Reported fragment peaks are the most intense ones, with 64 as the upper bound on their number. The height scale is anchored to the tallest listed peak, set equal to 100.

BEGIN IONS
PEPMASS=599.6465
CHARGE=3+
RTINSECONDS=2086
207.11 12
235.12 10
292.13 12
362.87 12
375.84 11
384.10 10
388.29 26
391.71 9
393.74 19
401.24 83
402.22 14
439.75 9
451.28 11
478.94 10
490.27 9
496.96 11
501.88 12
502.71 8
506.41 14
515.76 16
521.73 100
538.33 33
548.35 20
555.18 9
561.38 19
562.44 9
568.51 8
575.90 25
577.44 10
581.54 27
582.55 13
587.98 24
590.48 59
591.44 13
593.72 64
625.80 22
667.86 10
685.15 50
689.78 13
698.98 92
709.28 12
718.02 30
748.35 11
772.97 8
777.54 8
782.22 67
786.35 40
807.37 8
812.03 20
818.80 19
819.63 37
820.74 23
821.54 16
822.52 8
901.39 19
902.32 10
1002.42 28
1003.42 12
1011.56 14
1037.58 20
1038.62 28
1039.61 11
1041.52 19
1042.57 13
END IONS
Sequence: AYGAK[TMTpro]TDTFHPER
Reliability: very high, 99%
Modified residues: a TMTpro tag on K5 | Calculated mass: 1795.9178 Da | Precursor mass error: -0.1 ppm | Intensity explained: 55% | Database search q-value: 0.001 | Protein: ALK tyrosine kinase receptor (ALK, Q9UM73) | Location: 848-860 | Protein's organism: Homo sapiens | Neutral mass: 1795.918 Da | Residues whose order the peaks leave open: A1-Y2, P11-E12
Fragment assignments: 207.11 (a2+), 235.12 (b2+), 292.13 (b3+), 393.74 (y6++), 401.24 (y3+), 402.22 (y3+ iso1), 439.75 (b6-H2O++), 451.28 (y7++), 501.88 (y8++), 506.41 (b7++), 521.73 (y11+++), 538.33 (y4+), 593.72 (parent-H2O+++), 685.15 (y5+), 698.98 (b10++), 718.02 (y9++), 777.54 (b5-H2O+), 782.22 (y11++), 786.35 (y6+), 812.03 (b12++), 901.39 (y7+), 902.32 (y7+ iso1), 1002.42 (y8+), 1003.42 (y8+ iso1), 1011.56 (b7+)

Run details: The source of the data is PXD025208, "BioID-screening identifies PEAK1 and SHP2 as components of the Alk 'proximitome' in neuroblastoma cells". Organism: Homo sapiens. Sample conditions: strain: neuroblastoma cell line expressing inducible ALK-BirA*; material: cells; extract: streptavidin pull-down of biotinylated proteins. The enzyme used for digestion was trypsin. Peptides were fragmented with CID and the spectra were recorded on Orbitrap Fusion Lumos. Low-resolution MS/MS; allow 0.5 m/z on fragment masses.